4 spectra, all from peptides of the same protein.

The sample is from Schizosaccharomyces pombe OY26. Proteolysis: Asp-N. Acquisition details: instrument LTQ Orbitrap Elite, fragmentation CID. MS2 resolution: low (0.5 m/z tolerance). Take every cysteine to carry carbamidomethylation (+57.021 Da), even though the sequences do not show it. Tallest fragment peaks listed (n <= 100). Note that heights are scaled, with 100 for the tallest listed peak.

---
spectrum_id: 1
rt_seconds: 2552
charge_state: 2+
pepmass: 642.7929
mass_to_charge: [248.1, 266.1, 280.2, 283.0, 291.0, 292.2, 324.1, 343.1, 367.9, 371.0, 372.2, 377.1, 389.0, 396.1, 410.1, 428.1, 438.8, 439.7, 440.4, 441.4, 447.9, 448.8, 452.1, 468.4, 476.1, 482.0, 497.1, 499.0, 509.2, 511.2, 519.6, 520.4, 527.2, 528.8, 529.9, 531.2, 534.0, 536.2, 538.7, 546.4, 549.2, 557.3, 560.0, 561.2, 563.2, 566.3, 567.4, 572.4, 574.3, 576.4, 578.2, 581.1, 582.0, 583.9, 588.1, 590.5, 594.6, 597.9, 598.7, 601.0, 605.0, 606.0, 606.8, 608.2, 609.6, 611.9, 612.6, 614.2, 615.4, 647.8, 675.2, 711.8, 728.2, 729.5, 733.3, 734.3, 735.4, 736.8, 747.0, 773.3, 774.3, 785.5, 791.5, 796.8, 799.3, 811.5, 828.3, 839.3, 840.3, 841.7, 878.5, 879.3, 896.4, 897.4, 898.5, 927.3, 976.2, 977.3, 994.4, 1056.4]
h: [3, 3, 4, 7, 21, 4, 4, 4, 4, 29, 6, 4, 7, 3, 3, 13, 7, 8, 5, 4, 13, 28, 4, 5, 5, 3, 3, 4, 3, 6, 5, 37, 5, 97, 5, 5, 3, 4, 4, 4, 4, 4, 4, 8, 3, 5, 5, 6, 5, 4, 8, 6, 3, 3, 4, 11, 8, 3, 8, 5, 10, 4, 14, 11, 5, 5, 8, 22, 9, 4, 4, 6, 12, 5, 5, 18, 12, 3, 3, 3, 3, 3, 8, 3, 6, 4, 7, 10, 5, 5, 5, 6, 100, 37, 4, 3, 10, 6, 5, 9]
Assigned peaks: 291.0 [y3+]; 428.1 [y4+]; 614.2 [y5+]; 728.2 [y6+]; 799.3 [y7+]; 896.4 [y8+]; 448.8 [y8++]; 1056.4 [y9+]; 528.8 [y9++]; 389.0 [b3+]; 994.4 [b8+]; 590.5 [b10++]; 410.1 [y4-H2O+]; 879.3 [y8-NH3+]; 439.7 [y8-H2O++]; 371.0 [b3-H2O+]; 839.3 [b7-H2O+]; 372.2 [b3-H2O+ iso1]; 897.4 [y8+ iso1]
Peptide: EVCPANWHKGS
Posterior probability: 0.99

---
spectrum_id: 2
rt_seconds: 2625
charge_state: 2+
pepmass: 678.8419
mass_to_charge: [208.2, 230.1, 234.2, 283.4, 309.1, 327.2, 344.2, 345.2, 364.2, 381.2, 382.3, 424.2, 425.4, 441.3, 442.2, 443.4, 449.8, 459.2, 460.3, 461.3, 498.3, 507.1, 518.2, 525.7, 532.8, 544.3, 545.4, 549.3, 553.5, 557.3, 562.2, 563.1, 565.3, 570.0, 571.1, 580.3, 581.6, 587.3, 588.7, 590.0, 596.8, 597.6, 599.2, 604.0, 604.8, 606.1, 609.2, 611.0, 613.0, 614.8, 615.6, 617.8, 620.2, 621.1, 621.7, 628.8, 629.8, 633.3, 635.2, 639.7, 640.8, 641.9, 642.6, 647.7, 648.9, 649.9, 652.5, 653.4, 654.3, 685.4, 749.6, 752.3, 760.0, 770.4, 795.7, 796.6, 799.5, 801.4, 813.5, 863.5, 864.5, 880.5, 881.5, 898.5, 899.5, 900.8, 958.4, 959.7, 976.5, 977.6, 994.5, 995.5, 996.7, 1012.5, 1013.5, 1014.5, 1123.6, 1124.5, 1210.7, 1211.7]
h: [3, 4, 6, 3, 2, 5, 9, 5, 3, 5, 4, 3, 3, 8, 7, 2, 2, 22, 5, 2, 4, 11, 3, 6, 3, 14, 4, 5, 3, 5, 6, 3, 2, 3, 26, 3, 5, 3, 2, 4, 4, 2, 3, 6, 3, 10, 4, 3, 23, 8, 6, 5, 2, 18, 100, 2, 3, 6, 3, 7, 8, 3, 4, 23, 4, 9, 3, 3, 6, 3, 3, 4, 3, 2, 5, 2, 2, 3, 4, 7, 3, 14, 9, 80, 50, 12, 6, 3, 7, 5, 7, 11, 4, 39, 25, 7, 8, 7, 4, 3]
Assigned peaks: 234.2 [y2+]; 381.2 [y3+]; 544.3 [y4+]; 801.4 [y6+]; 898.5 [y7+]; 1012.5 [y8+]; 507.1 [y8++]; 571.1 [y9++]; 621.7 [y10++]; 345.2 [b3+]; 459.2 [b4+]; 685.4 [b6+]; 813.5 [b7+]; 976.5 [b8+]; 1123.6 [b9+]; 1210.7 [b10+]; 606.1 [b10++]; 364.2 [y3-NH3+]; 880.5 [y7-H2O+]; 994.5 [y8-H2O+]; 995.5 [y8-NH3+]; 327.2 [b3-H2O+]; 441.3 [b4-H2O+]; 958.4 [b8-H2O+]; 460.3 [b4+ iso1]; 545.4 [y4+ iso1]; 881.5 [y7-H2O+ iso1]; 899.5 [y7+ iso1]; 977.6 [b8+ iso1]; 996.7 [y8-NH3+ iso1]; 1013.5 [y8+ iso1]; 1124.5 [b9+ iso1]; 1211.7 [b10+ iso1]
Peptide: DTKNPEKYFSK
Posterior probability: 0.99

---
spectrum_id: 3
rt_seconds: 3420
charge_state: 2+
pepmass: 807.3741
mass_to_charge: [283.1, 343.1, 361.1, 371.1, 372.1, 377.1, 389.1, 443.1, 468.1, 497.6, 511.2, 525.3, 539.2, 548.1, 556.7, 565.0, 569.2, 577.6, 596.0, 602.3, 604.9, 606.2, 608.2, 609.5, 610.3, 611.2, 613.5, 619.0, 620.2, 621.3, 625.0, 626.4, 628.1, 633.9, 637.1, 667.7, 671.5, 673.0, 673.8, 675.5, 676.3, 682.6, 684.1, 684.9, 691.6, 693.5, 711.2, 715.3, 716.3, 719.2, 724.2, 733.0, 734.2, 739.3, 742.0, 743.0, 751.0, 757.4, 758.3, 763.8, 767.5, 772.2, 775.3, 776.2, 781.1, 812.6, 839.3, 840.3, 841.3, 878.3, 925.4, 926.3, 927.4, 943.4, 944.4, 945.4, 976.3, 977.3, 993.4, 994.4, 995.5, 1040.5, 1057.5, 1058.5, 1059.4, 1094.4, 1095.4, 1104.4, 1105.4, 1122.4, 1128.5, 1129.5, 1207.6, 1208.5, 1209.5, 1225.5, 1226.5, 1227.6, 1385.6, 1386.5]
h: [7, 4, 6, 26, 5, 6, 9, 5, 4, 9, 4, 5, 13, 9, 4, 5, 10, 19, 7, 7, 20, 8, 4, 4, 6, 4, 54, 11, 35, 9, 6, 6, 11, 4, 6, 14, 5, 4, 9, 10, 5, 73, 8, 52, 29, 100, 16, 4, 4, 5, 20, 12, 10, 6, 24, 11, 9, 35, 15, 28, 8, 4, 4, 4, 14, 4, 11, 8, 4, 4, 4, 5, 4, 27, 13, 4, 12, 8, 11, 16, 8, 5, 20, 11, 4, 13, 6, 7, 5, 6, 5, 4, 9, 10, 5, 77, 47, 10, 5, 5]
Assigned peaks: 620.2 [y6+]; 757.4 [y7+]; 943.4 [y8+]; 1057.5 [y9+]; 1128.5 [y10+]; 1225.5 [y11+]; 613.5 [y11++]; 1385.6 [y12+]; 693.5 [y12++]; 389.1 [b3+]; 994.4 [b8+]; 1122.4 [b9+]; 742.0 [b13++]; 602.3 [y6-H2O+]; 739.3 [y7-H2O+]; 925.4 [y8-H2O+]; 926.3 [y8-NH3+]; 1040.5 [y9-NH3+]; 1207.6 [y11-H2O+]; 1208.5 [y11-NH3+]; 371.1 [b3-H2O+]; 468.1 [b4-H2O+]; 539.2 [b5-H2O+]; 839.3 [b7-H2O+]; 976.3 [b8-H2O+]; 1104.4 [b9-H2O+]; 361.1 [a3+]; 621.3 [y6+ iso1]; 758.3 [y7+ iso1]; 944.4 [y8+ iso1]; 977.3 [b8-H2O+ iso1]; 995.5 [b8+ iso1]; 1058.5 [y9+ iso1]; 1129.5 [y10+ iso1]; 1209.5 [y11-NH3+ iso1]; 1226.5 [y11+ iso1]; 1386.5 [y12+ iso1]
Peptide: EVCPANWHKGSDTI
Posterior probability: 0.99

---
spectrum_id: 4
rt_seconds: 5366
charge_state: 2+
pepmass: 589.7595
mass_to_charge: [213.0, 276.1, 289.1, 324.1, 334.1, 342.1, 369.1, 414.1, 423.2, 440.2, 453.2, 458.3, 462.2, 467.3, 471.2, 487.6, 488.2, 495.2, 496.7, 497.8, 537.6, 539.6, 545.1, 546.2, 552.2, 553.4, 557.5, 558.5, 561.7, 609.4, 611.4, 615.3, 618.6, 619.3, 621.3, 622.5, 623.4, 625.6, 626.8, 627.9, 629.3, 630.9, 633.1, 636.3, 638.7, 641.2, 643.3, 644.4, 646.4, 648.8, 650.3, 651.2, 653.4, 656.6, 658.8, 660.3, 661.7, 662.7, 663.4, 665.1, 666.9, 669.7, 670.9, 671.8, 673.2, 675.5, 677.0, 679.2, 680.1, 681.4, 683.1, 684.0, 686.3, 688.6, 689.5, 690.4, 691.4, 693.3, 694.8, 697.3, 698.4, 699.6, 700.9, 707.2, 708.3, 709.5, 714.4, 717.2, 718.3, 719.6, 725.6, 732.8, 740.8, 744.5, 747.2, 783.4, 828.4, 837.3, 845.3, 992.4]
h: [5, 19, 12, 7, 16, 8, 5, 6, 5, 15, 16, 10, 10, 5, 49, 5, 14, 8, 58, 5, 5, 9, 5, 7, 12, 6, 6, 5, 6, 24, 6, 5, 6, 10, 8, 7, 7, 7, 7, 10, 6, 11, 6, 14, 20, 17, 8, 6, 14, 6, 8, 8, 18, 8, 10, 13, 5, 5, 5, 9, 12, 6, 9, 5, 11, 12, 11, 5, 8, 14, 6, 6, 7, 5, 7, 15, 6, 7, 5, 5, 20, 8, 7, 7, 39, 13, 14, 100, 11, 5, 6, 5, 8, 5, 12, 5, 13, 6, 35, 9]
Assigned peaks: 213.0 [y2+]; 342.1 [y3+]; 471.2 [y4+]; 717.2 [y6+]; 845.3 [y7+]; 992.4 [y8+]; 496.7 [y8++]; 334.1 [b3+]; 462.2 [b4+]; 609.4 [b5+]; 708.3 [b6+]; 837.3 [b7+]; 324.1 [y3-H2O+]; 453.2 [y4-H2O+]; 828.4 [y7-NH3+]; 690.4 [b6-H2O+]; 552.2 [y5-H2O+ or b9++]; 691.4 [b6-H2O+ iso1]; 718.3 [y6+ iso1]
Peptide: DAFQFVEEHG
Posterior probability: 0.99

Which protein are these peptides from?
Peroxiredoxin tpx1 (tpx1, O74887).

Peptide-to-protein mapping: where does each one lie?
DAFQFVEEHG (157-166), EVCPANWHKGS (167-177), EVCPANWHKGSDTI (167-180), DTKNPEKYFSK (181-191).

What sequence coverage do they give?
35 of its 192 residues (18%).